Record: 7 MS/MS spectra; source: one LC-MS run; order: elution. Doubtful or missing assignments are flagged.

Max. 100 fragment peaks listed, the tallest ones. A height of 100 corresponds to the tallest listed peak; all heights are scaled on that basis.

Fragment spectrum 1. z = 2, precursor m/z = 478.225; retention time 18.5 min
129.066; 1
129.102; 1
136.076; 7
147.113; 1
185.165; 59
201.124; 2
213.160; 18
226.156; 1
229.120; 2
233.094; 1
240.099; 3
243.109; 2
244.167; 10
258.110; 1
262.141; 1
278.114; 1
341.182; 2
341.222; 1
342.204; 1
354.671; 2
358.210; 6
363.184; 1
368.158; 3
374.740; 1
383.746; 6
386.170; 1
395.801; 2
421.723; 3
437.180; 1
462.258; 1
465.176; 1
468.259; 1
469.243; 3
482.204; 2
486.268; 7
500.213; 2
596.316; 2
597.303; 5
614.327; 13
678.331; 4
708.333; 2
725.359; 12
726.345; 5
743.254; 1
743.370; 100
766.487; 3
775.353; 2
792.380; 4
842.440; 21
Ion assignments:
| m/z | ion |
|---|---|
| 147.113 | y(1) |
| 262.141 | y(2) |
| 462.258 | y(4) |
| 678.331 | y(6) |
| 792.380 | y(7) |
| 278.114 | b(2) |
| 129.102 | y(1)-H2O |
| 775.353 | y(7)-NH3 |
| 136.076 | imm. Y |
ID: YNSETVDK
Confidence in the match: 0.90

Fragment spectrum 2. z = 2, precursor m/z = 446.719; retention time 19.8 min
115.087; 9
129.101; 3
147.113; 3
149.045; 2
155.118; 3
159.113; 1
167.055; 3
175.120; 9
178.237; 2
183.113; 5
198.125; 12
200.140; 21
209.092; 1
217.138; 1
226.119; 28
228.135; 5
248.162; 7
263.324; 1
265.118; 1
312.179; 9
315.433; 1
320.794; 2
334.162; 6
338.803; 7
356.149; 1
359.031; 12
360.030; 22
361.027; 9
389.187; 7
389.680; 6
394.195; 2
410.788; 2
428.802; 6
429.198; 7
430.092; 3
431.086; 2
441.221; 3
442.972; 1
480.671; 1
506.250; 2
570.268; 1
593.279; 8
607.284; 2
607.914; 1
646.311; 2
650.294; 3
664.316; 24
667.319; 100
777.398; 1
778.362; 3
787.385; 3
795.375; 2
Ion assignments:
| m/z | ion |
|---|---|
| 175.120 | y(1) |
| 667.319 | y(6) |
| 334.162 | y(6)++ |
| 226.119 | b(2) |
| 650.294 | y(6)-NH3 |
| 209.092 | b(2)-NH3 |
| 198.125 | a(2) |
ID: QPSGSFNR
Confidence in the match: 0.30
Other contenders: PQSGSFNR - 0.10
The order of two neighbouring residues is in doubt.

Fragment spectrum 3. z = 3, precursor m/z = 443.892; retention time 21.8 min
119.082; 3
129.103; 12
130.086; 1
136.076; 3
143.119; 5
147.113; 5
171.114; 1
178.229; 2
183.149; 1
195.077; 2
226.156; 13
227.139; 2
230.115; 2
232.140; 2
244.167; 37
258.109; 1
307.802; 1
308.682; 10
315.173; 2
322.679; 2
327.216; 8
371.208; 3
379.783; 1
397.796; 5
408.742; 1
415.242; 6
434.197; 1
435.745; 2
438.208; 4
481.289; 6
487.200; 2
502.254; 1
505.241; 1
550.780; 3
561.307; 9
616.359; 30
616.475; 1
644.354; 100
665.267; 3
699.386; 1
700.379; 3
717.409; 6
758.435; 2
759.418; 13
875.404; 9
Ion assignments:
| m/z | ion |
|---|---|
| 232.140 | y(2) |
| 434.197 | y(4) |
| 505.241 | y(5) |
| 665.267 | y(6) |
| 875.404 | y(8) |
| 438.208 | y(8)++ |
| 502.254 | y(9)++ |
| 550.780 | y(10)++ |
| 230.115 | b(2) |
ID: TQPKPIC(+57.02)ASDGR
Confidence in the match: 0.90

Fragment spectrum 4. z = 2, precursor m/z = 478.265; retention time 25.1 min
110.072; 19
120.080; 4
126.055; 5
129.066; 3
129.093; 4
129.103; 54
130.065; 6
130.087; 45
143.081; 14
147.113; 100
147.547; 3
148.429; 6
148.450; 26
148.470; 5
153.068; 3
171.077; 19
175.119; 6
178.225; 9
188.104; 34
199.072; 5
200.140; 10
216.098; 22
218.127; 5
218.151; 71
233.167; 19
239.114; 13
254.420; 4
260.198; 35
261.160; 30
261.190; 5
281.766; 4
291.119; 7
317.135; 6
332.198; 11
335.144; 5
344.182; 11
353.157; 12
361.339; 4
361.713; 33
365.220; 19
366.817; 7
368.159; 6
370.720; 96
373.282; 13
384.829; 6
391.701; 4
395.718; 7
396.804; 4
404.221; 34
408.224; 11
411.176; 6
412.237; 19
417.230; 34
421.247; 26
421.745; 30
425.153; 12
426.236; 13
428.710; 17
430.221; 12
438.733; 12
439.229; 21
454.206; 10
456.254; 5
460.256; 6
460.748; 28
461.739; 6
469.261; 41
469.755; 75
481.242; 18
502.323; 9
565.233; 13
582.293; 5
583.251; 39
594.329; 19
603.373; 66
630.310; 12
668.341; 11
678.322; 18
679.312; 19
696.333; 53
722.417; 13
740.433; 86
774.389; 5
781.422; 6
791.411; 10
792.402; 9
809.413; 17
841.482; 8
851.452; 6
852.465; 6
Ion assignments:
| m/z | ion |
|---|---|
| 147.113 | y(1) |
| 260.198 | y(2) |
| 373.282 | y(3) |
| 502.323 | y(4) |
| 454.206 | b(4) |
| 583.251 | b(5) |
| 696.333 | b(6) |
| 809.413 | b(7) |
| 129.103 | y(1)-H2O |
| 130.087 | y(1)-NH3 |
| 565.233 | b(5)-H2O |
| 678.322 | b(6)-H2O |
| 679.312 | b(6)-NH3 |
| 791.411 | b(7)-H2O |
| 668.341 | a(6) |
| 781.422 | a(7) |
| 469.261 | parent-H2O++ |
| 469.755 | parent-NH3++ |
ID: (-17.03)-QGREELIK
Confidence in the match: 0.95

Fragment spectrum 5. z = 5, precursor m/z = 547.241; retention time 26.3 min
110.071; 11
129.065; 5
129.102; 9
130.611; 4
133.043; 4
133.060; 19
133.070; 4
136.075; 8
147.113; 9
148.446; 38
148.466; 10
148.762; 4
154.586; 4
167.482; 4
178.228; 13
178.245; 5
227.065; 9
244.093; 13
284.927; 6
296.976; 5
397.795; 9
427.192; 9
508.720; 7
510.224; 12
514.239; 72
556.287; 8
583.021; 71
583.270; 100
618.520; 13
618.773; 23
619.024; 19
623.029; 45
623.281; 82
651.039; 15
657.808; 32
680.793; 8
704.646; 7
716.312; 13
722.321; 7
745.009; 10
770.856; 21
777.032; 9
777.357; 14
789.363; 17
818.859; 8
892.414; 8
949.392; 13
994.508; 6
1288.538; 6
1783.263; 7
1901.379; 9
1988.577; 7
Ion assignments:
| m/z | ion |
|---|---|
| 147.113 | y(1) |
| 556.287 | y(5) |
| 716.312 | y(6) |
| 427.192 | y(7)++ |
| 508.720 | y(8)++ |
| 657.808 | y(12)++ |
| 722.321 | y(13)++ |
| 770.856 | y(14)++ |
| 514.239 | y(14)+++ |
| 777.032 | y(21)+++ |
| 244.093 | b(2) |
| 129.102 | y(1)-H2O |
| 227.065 | b(2)-NH3 |
| 110.071 | imm. H |
| 133.043 | imm. C(cam) |
| 136.075 | imm. Y |
ID: DQC(+57.02)PGDRPEHPEAGGIYHC(+57.02)HNSAK
Confidence in the match: 0.90

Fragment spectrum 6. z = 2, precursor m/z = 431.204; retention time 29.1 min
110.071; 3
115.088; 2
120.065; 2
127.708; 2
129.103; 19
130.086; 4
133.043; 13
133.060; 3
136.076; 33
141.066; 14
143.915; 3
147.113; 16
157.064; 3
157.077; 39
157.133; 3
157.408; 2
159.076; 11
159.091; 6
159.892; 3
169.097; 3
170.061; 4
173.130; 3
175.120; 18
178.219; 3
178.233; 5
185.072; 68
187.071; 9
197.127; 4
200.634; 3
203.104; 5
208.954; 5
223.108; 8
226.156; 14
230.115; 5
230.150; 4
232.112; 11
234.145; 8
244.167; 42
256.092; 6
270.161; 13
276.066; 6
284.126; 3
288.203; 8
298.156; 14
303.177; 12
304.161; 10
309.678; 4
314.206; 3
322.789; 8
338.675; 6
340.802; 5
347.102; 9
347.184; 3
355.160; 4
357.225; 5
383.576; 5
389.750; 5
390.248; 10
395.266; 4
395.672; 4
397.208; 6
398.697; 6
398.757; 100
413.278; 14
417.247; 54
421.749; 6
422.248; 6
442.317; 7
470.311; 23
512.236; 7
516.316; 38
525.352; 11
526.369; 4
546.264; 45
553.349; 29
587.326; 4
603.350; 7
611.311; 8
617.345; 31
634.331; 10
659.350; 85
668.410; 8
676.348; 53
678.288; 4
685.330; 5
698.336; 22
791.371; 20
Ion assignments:
| m/z | ion |
|---|---|
| 147.113 | y(1) |
| 234.145 | y(2) |
| 397.208 | y(3) |
| 512.236 | y(4) |
| 698.336 | y(6) |
| 129.103 | y(1)-H2O |
| 130.086 | y(1)-NH3 |
| 223.108 | a(2) |
| 136.076 | imm. Y |
ID: YSVDYSK
Confidence in the match: 0.90
Likely interfering peptide: ADC(+57.02)VLER, charge 2, m/z 431.71; its peaks: y(1) 175.120, b(2) 187.071, y(2) 304.161, b(3) 347.102, y(3) 417.247, y(4) 516.316, y(5) 676.348, y(6) 791.371

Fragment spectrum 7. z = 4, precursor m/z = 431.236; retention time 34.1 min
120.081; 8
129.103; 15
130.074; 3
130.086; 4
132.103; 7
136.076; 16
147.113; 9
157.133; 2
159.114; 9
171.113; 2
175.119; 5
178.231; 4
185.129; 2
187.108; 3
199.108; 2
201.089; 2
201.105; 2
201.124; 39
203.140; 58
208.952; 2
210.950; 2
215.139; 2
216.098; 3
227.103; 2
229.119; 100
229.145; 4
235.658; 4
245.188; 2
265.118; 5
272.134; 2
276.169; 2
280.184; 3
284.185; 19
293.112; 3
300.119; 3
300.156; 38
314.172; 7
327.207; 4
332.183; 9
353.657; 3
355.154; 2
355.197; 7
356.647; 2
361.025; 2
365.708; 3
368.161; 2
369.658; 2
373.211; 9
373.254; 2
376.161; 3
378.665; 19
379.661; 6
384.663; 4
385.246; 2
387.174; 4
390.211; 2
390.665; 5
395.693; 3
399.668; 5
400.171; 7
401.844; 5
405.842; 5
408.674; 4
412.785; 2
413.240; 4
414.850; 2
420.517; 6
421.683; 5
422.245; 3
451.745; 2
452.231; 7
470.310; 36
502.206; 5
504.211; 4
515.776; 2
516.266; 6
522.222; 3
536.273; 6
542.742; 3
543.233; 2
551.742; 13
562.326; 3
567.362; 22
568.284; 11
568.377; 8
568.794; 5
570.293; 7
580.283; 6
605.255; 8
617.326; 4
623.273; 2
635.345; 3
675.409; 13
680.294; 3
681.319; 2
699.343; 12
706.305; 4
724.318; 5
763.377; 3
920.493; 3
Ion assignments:
| m/z | ion |
|---|---|
| 147.113 | y(1) |
| 373.211 | y(3) |
| 187.108 | y(3)++ |
| 536.273 | y(4) |
| 920.493 | y(7) |
| 568.284 | y(9)++ |
| 276.169 | b(2) |
| 129.103 | y(1)-H2O |
| 130.086 | y(1)-NH3 |
| 355.197 | y(3)-H2O |
| 451.745 | y(7)-H2O++ |
| 452.231 | y(7)-NH3++ |
| 515.776 | y(8)-H2O++ |
| 516.266 | y(8)-NH3++ |
| 130.074 | b(2)-NH3++ |
| 120.081 | imm. F |
| 136.076 | imm. Y |
ID: FKPTLSQQQKYPEK
Confidence in the match: 0.90
Likely interfering peptide: KDYDTTPPVVR, charge 3, m/z 430.90; its peaks: y(1) 175.119, y(3) 373.254, y(4) 470.310, b(4) 522.222, y(5) 567.362, b(5) 623.273, b(6) 724.318

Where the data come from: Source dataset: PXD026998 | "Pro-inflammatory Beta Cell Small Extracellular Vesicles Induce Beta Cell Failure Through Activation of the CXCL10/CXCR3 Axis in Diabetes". The sample was sourced from Mus musculus. The study examines how small extracellular vesicles released by pancreatic beta cells exposed to pro-inflammatory cytokines affect beta-cell function and islet inflammation. Proteomics compared small EVs from cytokine-treated and untreated MIN6 mouse beta cells. Pelleted small EVs lysed in 2% SDS, BCA quantified, trypsin digested overnight; nanoLC-MS/MS on Orbitrap Fusion Lumos in data-dependent mode; MaxQuant/Andromeda search against mouse SwissProt, label-free with match between runs. Sample details: strain: MIN6; material: small extracellular vesicles from beta cells. The sample was digested using trypsin. The measurements used Orbitrap Fusion Lumos as the mass spectrometer and HCD for fragmentation.